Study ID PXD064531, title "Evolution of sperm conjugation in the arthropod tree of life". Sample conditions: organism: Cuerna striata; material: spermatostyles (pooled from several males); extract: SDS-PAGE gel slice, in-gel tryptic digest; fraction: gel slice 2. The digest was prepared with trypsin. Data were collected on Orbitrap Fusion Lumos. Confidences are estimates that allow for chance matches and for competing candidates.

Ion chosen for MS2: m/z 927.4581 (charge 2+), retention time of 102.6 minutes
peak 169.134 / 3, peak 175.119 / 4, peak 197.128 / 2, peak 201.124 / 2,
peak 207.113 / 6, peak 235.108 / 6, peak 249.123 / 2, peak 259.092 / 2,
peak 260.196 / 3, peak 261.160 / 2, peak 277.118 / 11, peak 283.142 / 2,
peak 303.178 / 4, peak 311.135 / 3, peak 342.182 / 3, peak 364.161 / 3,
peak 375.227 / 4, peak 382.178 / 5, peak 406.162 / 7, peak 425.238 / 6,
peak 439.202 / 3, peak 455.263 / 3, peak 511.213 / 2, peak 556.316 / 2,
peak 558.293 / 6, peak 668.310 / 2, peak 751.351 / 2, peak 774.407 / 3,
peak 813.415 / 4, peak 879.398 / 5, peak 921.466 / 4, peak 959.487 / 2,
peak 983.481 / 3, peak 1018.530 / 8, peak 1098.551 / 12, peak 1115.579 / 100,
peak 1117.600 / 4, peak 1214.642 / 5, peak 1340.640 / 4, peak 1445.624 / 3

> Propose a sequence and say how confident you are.
1. SFFEEVPPFLTQEQR: near certain

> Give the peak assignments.
169.134: int VP-28; 175.119: y1; 197.128: int VP; 207.113: a2; 235.108: b2; 249.123: int FE-28; 259.092: int EE; 261.160: int FL; 277.118: int FE; 303.178: y2; 342.182: int PPF; 364.161: b3-18; 382.178: b3; 406.162: int FEE; 455.263: int PPFL; 511.213: b4; 558.293: y9^2+; 774.407: y6; 921.466: y7; 1018.530: y8; 1098.551: y9-17; 1115.579: y9; 1214.642: y10